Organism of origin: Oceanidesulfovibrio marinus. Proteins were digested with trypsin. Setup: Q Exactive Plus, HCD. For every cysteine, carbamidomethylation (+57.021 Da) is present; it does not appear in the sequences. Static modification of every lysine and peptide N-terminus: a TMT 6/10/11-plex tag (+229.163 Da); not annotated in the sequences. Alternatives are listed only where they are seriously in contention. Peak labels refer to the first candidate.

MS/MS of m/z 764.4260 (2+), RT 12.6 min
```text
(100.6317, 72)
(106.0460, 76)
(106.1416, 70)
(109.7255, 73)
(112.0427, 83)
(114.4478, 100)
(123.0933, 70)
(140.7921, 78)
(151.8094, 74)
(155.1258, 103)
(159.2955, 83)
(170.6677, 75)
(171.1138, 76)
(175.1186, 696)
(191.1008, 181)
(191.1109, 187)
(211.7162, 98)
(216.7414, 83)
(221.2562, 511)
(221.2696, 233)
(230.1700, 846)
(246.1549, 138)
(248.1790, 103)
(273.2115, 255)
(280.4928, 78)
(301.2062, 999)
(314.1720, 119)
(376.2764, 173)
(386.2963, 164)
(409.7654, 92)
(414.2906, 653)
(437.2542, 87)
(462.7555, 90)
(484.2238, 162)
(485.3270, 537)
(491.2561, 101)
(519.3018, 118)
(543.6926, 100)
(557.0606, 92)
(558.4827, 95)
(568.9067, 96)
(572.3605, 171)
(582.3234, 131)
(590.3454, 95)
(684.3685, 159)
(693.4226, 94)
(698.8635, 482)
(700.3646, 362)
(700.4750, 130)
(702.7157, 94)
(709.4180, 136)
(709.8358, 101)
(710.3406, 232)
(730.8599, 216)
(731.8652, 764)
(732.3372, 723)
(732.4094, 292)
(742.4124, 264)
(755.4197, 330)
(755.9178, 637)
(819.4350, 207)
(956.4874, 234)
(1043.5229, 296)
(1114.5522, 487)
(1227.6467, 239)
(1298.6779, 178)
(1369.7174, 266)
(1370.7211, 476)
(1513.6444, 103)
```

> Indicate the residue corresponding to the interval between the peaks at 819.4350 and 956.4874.
For a gap of 137.0524, the match is histidine (H), with residue mass 137.0589.

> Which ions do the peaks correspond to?
301.2062 (b1), 230.1700 (intact tag), 175.1186 (y1), 414.2906 (b2), 755.9178 (prec-NH3^2), 485.3270 (b3), 1114.5522 (y11), 755.4197 (prec-H2O^2), 1043.5229 (y10), 273.2115 (a1), 1227.6467 (y12), 956.4874 (y9), 819.4350 (y8), 572.3605 (b4), 386.2963 (a2), 246.1549 (y2), 709.4180 (b5), 582.3234 (b10-H2O^2), 519.3018 (b8^2), 491.2561 (y5), 462.7555 (b7^2), 171.1138 (int LG)

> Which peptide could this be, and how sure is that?
AIASHSQLGSTAR
Reliability: very strong, 99%
Could also be: none in contention

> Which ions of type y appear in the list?
y1, y2, y5, y8, y9, y10, y11 and y12.